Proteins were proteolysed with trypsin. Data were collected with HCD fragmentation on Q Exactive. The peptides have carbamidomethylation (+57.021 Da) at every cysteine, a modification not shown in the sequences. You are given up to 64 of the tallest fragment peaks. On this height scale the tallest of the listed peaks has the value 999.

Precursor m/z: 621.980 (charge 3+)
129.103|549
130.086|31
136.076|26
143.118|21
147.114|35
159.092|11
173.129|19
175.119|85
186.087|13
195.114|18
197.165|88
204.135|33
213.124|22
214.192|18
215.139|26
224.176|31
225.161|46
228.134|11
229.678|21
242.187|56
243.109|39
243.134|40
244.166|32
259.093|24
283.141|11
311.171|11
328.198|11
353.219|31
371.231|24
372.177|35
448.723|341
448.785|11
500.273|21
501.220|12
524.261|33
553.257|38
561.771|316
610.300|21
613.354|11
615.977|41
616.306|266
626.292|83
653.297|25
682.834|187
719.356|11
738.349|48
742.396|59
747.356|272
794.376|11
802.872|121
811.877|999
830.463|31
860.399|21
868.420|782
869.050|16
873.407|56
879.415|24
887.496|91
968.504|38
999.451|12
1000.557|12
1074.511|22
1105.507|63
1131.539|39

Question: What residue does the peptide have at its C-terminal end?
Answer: Arginine, i.e. R.

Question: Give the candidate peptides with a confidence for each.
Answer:
  KLEELEPESREYWR (prob. 99%)

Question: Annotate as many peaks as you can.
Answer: [(175.12, "y1"), (524.26, "y3"), (448.72, "y6(2+)"), (561.77, "y8(2+)"), (626.29, "y9(2+)"), (682.83, "y10(2+)"), (747.36, "y11(2+)"), (811.88, "y12(2+)"), (868.42, "y13(2+)"), (242.19, "b2"), (371.23, "b3"), (500.27, "b4"), (613.35, "b5"), (742.40, "b6"), (968.50, "b8"), (879.42, "y6-NH3"), (1105.51, "y8-NH3"), (553.26, "y8-NH3(2+)"), (738.35, "y11-H2O(2+)"), (802.87, "y12-H2O(2+)"), (224.18, "b2-H2O"), (225.16, "b2-NH3"), (353.22, "b3-H2O"), (214.19, "a2"), (615.98, "precursor-H2O(3+)"), (616.31, "precursor-NH3(3+)"), (215.14, "LE-CO internal"), (243.13, "LE internal"), (259.09, "EE internal"), (372.18, "LEE internal"), (501.22, "EELE internal"), (136.08, "imm(Y)"), (159.09, "imm(W)")]

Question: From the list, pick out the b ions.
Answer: b2, b3, b4, b5, b6 and b8.